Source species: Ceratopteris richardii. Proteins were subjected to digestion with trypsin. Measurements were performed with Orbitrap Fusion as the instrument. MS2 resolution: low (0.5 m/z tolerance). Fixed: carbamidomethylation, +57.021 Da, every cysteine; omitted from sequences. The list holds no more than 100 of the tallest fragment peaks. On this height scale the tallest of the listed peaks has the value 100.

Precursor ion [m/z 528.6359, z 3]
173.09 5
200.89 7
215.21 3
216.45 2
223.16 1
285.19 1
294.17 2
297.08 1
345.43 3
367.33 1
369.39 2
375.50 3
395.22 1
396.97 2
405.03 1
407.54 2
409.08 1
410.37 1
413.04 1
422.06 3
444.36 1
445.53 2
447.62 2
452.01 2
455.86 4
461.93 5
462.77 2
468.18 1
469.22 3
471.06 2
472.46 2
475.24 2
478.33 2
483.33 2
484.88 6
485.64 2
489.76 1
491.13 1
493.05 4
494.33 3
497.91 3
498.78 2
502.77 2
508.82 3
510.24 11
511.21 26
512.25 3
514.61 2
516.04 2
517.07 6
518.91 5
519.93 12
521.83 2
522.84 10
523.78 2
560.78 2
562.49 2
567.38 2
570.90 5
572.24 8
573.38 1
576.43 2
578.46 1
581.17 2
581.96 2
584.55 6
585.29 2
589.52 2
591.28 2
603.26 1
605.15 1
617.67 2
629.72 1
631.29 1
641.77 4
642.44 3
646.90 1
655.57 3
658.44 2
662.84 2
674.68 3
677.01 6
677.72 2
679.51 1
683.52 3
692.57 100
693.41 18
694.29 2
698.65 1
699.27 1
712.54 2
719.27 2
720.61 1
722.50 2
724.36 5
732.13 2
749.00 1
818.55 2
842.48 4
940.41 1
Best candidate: SITDVIHVFQVLGR 0.99
Calculated monoisotopic mass: 1582.8831 Da; Share of listed intensity explained: 34%; Backbone bonds with an ion: 6 of 13; Protein match: Shikimate dehydrogenase substrate binding N-terminal domain-containing protein (KP509_30G051000, A0A8T2R3C3); Location: 164-177; Residues the ladder does not order: S1-I2, D4-V5, I6-V8, V11-R14
Peaks accounted for:
ion	m/z
b2	200.89
b5	516.04
parent-H2O^3	522.84
b10^2	570.90
y5	572.24
y5 isotope	573.38
y11^2	641.77
y12^2	692.57
y6	719.27